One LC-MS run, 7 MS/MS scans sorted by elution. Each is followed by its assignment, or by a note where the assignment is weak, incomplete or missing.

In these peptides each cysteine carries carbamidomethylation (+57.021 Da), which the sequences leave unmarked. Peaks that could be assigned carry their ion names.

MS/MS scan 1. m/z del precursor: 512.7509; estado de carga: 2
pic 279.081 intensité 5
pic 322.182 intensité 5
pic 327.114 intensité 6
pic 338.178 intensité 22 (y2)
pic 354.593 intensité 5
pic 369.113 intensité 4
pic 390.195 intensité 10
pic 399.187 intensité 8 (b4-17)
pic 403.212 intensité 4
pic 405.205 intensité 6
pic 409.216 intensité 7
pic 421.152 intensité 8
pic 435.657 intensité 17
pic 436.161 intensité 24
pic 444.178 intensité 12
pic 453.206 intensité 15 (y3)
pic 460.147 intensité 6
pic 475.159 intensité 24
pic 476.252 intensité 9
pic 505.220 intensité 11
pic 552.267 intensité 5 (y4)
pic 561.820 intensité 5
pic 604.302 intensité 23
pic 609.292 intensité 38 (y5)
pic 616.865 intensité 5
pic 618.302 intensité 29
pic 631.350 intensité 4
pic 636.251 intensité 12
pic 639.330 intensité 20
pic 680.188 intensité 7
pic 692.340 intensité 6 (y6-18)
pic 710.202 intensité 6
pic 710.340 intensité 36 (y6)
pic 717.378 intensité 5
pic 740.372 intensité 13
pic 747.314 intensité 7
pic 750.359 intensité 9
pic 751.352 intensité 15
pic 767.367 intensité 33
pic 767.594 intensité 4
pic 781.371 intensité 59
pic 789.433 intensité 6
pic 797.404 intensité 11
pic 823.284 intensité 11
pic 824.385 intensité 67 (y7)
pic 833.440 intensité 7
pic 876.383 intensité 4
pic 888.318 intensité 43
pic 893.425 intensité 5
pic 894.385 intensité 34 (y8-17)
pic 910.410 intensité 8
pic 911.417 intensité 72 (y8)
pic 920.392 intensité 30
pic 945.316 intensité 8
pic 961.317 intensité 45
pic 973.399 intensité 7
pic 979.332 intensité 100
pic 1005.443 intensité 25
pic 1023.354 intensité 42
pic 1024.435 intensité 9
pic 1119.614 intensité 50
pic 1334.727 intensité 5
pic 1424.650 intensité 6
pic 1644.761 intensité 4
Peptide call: LSNTGVDYR
How sure: 99%
Elemental formula: C43H69N13O16
Organism: Periconia digitata

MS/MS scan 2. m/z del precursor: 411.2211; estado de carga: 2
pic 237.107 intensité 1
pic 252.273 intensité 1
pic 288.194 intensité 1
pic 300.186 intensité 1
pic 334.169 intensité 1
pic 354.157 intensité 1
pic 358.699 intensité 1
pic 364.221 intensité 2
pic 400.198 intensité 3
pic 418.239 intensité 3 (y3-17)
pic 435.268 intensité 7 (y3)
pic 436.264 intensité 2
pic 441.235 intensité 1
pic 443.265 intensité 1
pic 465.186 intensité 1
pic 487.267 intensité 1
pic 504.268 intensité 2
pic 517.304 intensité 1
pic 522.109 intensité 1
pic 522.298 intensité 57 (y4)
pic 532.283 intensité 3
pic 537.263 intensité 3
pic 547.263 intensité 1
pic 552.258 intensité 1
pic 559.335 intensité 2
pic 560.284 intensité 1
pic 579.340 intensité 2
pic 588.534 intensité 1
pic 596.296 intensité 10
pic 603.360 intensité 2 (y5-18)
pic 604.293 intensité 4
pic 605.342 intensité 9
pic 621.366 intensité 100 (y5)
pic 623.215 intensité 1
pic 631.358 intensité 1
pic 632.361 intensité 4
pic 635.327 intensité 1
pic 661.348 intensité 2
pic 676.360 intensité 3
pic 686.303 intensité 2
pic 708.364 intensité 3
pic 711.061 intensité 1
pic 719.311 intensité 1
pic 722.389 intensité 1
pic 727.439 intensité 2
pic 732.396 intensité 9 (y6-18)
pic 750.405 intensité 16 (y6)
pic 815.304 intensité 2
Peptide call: AEVSFLR
How sure: 70%

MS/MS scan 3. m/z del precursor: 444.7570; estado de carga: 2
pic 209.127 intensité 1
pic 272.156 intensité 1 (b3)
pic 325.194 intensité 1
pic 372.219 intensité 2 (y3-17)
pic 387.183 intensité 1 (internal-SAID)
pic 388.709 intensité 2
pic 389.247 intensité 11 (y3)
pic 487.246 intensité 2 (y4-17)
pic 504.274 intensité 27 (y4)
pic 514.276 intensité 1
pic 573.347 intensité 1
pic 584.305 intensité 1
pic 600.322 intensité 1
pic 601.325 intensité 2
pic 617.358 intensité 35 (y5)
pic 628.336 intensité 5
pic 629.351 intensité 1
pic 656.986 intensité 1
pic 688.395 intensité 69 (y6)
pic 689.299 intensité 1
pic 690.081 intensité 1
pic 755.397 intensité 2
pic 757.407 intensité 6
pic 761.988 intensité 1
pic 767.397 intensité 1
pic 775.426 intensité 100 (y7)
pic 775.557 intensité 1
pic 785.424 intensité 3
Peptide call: LSAIDLTR
How sure: 95%
Elemental formula: C38H69N11O13
Organism: Periconia digitata

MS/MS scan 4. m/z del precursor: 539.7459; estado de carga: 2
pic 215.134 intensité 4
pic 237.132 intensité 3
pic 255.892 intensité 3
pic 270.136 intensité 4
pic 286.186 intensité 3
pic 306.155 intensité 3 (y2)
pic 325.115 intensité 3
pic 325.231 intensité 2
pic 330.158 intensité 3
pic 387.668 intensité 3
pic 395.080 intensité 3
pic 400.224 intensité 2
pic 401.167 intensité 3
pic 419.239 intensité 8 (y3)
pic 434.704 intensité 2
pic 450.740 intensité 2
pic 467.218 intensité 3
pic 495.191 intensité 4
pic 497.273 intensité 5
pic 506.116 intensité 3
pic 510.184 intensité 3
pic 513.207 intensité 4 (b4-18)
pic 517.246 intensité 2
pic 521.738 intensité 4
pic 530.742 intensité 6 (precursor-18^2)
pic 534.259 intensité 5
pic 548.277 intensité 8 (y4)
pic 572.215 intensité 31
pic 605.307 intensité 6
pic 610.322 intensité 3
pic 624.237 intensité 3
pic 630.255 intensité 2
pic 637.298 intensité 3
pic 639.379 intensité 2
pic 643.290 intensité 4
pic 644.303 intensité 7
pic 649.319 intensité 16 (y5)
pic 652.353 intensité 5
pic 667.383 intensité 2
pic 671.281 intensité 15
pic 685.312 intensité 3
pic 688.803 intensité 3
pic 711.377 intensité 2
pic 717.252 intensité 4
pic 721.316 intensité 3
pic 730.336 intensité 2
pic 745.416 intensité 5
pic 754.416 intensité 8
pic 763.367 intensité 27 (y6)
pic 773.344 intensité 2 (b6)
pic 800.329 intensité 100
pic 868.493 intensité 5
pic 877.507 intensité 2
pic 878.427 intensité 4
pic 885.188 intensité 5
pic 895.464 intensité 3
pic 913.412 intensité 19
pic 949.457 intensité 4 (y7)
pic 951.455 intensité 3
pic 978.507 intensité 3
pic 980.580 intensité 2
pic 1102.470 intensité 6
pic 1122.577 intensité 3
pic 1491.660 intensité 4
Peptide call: EWNTELMR
How sure: 90%
Elemental formula: C46H71N13O15S
Organism: Periconia digitata

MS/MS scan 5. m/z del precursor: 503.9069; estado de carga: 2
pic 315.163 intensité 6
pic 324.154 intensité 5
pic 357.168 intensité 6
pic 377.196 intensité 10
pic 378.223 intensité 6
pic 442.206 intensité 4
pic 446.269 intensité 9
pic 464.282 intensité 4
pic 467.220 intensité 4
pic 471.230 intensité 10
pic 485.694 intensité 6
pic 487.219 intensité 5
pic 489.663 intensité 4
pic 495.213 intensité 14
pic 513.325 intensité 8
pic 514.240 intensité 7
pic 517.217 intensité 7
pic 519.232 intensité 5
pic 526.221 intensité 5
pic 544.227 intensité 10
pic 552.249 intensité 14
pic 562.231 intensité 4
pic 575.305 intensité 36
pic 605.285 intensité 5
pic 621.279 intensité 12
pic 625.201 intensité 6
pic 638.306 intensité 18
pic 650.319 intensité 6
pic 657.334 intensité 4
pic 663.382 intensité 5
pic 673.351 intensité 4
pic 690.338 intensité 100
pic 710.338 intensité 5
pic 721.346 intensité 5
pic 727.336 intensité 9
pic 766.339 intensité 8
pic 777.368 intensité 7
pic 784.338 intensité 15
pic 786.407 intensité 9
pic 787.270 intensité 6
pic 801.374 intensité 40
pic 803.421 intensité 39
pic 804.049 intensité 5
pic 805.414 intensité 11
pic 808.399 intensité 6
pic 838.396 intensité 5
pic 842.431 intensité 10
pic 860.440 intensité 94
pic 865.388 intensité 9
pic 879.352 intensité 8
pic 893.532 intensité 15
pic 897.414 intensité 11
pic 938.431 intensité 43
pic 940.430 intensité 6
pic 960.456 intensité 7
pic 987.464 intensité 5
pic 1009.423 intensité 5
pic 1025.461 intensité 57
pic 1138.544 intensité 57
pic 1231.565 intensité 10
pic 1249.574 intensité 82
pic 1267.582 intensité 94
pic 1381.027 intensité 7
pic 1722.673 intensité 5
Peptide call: none found

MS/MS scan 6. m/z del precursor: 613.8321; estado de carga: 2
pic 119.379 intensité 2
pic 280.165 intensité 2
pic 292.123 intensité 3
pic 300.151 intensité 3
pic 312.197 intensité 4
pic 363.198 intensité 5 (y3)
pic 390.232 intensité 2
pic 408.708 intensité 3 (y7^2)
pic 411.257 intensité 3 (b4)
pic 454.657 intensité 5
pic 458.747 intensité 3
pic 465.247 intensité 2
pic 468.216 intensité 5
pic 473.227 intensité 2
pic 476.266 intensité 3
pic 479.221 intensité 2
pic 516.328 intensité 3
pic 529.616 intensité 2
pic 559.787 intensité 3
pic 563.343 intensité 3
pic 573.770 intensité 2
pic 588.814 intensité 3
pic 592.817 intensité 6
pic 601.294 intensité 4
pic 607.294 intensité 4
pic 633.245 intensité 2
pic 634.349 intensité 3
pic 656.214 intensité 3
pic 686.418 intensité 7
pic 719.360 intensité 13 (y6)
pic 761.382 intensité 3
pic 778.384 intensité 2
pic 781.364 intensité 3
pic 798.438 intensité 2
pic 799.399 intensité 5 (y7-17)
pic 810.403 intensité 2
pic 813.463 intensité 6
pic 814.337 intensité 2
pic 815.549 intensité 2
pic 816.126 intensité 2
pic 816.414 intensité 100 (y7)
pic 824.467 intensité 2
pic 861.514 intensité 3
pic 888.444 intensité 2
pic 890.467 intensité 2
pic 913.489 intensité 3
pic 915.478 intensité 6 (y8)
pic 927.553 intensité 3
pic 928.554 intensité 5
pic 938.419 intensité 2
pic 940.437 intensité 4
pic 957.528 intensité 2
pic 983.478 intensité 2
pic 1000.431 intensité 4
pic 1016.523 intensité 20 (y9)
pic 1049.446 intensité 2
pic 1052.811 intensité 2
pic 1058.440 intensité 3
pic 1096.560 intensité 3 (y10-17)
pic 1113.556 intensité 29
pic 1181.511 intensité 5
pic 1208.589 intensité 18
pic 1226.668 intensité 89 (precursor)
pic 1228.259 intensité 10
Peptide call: LPTVPQLDSTR
How sure: 70%

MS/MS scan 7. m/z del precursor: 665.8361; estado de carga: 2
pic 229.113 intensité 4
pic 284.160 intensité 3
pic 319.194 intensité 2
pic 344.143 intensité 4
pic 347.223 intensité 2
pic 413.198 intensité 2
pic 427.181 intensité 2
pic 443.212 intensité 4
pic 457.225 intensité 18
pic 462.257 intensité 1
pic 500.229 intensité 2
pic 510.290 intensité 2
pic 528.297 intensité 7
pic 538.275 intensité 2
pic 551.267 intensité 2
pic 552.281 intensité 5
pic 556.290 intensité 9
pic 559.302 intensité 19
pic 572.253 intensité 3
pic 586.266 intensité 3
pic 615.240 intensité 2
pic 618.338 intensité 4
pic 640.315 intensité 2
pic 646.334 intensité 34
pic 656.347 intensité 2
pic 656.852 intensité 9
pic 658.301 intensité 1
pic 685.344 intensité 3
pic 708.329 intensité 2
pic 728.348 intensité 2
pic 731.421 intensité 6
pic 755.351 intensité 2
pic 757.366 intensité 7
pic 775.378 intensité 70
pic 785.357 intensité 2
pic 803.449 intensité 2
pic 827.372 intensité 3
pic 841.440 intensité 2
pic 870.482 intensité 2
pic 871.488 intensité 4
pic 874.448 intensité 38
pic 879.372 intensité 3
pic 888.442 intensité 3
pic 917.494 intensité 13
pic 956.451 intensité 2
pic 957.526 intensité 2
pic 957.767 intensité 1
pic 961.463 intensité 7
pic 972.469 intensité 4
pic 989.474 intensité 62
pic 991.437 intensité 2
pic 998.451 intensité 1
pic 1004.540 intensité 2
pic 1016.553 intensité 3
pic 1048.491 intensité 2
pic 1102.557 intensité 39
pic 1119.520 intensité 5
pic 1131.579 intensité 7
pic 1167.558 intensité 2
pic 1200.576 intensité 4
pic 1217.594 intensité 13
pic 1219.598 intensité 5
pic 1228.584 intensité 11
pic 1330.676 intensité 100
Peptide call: no reliable match

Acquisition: The sample derives from Periconia digitata. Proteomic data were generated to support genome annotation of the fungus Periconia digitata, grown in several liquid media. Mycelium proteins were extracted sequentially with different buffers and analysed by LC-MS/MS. Recorded for this sample: strain: Y3 (CNCM I-4278); material: mycelium. Proteolysis was carried out with trypsin. For these measurements the instrument was timsTOF Pro.